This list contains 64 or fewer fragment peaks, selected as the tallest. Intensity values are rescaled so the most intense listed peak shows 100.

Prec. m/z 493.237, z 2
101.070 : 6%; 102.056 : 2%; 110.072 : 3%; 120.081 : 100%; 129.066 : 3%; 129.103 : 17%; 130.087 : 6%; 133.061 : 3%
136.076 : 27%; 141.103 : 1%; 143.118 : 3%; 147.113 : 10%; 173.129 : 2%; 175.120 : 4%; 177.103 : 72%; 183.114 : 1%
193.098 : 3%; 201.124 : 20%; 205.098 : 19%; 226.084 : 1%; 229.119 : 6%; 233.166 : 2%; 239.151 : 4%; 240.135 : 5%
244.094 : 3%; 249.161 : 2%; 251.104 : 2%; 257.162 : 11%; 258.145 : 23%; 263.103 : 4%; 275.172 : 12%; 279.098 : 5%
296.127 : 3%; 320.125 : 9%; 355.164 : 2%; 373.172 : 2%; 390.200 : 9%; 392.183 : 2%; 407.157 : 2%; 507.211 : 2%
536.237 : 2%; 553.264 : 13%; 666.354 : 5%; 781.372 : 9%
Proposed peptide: GFDIYDQK
Chance of being right: 99%
Theoretical neutral mass: 984.4553 Da | Cleavages seen: 6 of 7 | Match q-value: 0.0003 | Source protein: HDOD domain-containing protein (HMPREF9195_00909, A0AA87TF59) | Location: 84-91 | Order not shown by the fragments: G1-F2
Assigned peaks:
- 147.11: y1
- 275.17: y2
- 390.20: y3
- 553.26: y4
- 666.35: y5
- 781.37: y6
- 205.10: b2
- 320.13: b3
- 129.10: y1-18
- 130.09: y1-17
- 257.16: y2-18
- 258.15: y2-17
- 373.17: y3-17
- 536.24: y4-17
- 177.10: a2
- 201.12: internal-DI-28
- 229.12: internal-DI
- 244.09: internal-DQ
- 251.10: internal-YD-28
- 263.10: internal-FD
- 279.10: internal-YD
- 392.18: internal-DIY
- 407.16: internal-YDQ
- 507.21: internal-DIYD
- 101.07: imm. Q
- 120.08: imm. F
- 136.08: imm. Y

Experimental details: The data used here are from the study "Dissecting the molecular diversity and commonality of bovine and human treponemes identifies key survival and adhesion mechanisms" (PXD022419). Protease used: trypsin. The measurements were made on Q Exactive.